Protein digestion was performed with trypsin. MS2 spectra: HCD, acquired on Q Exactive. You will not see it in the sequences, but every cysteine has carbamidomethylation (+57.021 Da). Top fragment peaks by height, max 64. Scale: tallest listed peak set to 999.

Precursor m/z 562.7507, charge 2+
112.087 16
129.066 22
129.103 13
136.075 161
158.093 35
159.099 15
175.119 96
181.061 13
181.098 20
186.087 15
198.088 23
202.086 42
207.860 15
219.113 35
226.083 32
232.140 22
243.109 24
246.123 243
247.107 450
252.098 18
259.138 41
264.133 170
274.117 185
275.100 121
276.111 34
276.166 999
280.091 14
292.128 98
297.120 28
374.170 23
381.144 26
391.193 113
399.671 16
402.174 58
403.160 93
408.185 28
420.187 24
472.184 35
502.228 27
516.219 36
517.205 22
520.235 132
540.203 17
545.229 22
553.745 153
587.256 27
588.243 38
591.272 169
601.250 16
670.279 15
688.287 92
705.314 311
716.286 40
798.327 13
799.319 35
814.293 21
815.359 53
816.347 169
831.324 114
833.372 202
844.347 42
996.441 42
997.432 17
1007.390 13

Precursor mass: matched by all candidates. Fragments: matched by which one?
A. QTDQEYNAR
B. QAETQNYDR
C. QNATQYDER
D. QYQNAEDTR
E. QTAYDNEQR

D: QYQNAEDTR. Matching the b and y ions to the spectrum gives 2 for A, 2 for B, 3 for C, 10 for D and 2 for E.

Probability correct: 99%
Annotated peaks: 175.119 [y1], 276.166 [y2], 391.193 [y3], 520.235 [y4], 591.272 [y5], 705.314 [y6], 833.372 [y7], 996.441 [y8], 292.128 [b2], 420.187 [b3], 158.093 [y1-NH3], 259.138 [y2-NH3], 374.170 [y3-NH3], 502.228 [y4-H2O], 688.287 [y6-NH3], 815.359 [y7-H2O], 816.347 [y7-NH3], 408.185 [y7-H2O(2+)], 274.117 [b2-H2O], 275.100 [b2-NH3], 402.174 [b3-H2O], 403.160 [b3-NH3], 516.219 [b4-H2O], 517.205 [b4-NH3], 587.256 [b5-H2O], 588.243 [b5-NH3], 831.324 [b7-H2O], 264.133 [a2], 553.745 [p-H2O(2+)], 186.087 [NA internal], 243.109 [QN internal], 112.087 [immonium R-NH3], 136.075 [immonium Y]